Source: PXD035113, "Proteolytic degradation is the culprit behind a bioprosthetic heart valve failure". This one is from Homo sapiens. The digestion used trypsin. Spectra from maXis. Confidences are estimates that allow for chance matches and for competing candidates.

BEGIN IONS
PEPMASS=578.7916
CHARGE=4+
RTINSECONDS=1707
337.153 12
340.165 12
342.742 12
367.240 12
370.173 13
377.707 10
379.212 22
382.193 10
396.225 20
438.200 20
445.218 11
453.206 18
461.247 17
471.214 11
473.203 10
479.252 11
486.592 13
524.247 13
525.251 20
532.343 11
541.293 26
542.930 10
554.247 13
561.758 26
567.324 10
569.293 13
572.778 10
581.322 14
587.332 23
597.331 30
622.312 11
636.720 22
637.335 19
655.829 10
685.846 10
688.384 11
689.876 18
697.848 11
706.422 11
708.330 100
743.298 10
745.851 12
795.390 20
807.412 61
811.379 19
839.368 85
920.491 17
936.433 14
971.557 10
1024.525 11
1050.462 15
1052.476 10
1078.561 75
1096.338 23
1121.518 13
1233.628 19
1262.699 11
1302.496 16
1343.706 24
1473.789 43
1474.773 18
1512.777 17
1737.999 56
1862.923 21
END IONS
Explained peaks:
- y7, 807.412
- y8 +L, 920.491
- y10 +SA, 1078.561
- y12 +AL, 1262.699
- y14 +PN, 1473.789
- b4, 379.212
- b7 +VDD, 708.330
- b8 +M, 839.368
- b9 +P, 936.433
- b10 +N, 1050.462
- b11 +A, 1121.518
- y11-H2O^2+, 587.332
- a8, 811.379
- internal PNAL, 396.225
First choice: AVAHVDDMPNALSALSDLHAHK [fairly confident]
Modifications: none
Molecular formula: C99H158N30O32S
Mass error: -0.3 ppm
Intensity explained: 40%
Backbone bonds with an ion: 9 of 21
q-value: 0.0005
Organism: Homo sapiens
Specificity: one end was not made by the enzyme
Order not fixed by the main ion series: A1-H4, V5-D7, S13-A14, S16-K22